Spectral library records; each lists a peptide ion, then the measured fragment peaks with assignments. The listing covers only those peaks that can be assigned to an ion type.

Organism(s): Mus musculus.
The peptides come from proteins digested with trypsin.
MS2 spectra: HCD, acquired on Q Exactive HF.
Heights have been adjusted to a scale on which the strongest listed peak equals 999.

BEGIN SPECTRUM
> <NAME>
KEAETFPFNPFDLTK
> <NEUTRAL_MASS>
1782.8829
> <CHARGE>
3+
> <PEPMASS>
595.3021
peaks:
<120.081, 999> <F immonium>
<129.102, 232> <y1-H2O>
<130.086, 84> <y1-NH3>
<147.113, 159> <y1>
<217.134, 581> <int(FP-CO)>
<230.149, 70> <a2>
<240.135, 77> <b2-H2O>
<245.128, 316> <int(FP)>
<248.160, 168> <y2>
<258.145, 116> <b2>
<359.170, 315> <int(PFN)>
<360.153, 525> <int(PFD)>
<360.700, 228> <y6^2>
<361.243, 182> <y3>
<458.228, 66> <b4>
<473.239, 115> <int(PFDL)>
<476.271, 232> <y4>
<541.260, 158> <b5-H2O>
<559.274, 251> <b5>
<623.339, 146> <y5>
<678.342, 72> <a6>
<688.329, 262> <b6-H2O>
<706.340, 969> <b6>
<720.393, 782> <y6>
<834.436, 268> <y7>
<950.461, 80> <b8>
END SPECTRUM
Match confidence: secure

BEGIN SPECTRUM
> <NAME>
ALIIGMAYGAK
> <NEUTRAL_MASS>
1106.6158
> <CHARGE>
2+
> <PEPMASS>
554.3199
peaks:
<129.102, 399> <y1-H2O>
<130.086, 126> <y1-NH3>
<136.076, 790> <Y immonium>
<143.118, 115> <int(IG-CO)>
<147.113, 204> <y1>
<157.134, 999> <a2>
<171.113, 132> <int(IG)>
<185.129, 764> <b2>
<201.123, 302> <y2-NH3>
<218.151, 121> <y2>
<221.093, 114> <int(YG)>
<275.172, 330> <y3>
<298.213, 291> <b3>
<438.235, 300> <y4>
<509.270, 170> <y5>
<640.310, 124> <y6>
<697.333, 739> <y7>
<810.418, 559> <y8>
<923.503, 206> <y9>
END SPECTRUM
Match confidence: probable